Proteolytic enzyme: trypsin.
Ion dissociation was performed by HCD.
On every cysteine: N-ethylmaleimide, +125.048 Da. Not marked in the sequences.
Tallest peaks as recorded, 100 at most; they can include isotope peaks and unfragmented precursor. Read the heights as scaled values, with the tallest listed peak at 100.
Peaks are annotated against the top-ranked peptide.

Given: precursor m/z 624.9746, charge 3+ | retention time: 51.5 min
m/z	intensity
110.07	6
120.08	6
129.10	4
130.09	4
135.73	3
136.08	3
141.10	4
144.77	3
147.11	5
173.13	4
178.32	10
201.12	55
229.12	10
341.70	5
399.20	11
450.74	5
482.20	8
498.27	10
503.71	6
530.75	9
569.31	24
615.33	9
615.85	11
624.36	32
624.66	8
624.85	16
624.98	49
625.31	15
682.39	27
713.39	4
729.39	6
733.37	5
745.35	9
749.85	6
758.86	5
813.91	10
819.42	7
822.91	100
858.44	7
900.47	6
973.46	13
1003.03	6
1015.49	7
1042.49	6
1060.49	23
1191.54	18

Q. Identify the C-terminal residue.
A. Lysine, i.e. K.

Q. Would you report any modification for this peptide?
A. None.

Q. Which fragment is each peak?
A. 110.07 -> immonium H, 129.10 -> y1-H2O, 130.09 -> y1-NH3, 147.11 -> y1, 201.12 -> a2, 229.12 -> b2, 341.70 -> y6++, 399.20 -> y3, 450.74 -> y8++, 498.27 -> y4, 530.75 -> b10++, 569.31 -> y5, 624.98 -> precursor+++, 625.31 -> precursor+++ 13C, 682.39 -> y6, 729.39 -> b7, 813.91 -> y15-H2O++, 822.91 -> y15++, 858.44 -> b8, 900.47 -> y8, 973.46 -> b9, 1015.49 -> y9, 1042.49 -> b10-H2O, 1060.49 -> b10, 1191.54 -> b11

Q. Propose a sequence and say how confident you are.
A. DISSRAVEDSMLAVHDK (0.99)

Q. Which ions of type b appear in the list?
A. b2, b7, b8, b9, b10 and b11.

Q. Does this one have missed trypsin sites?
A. Count: 1. Location: after R5.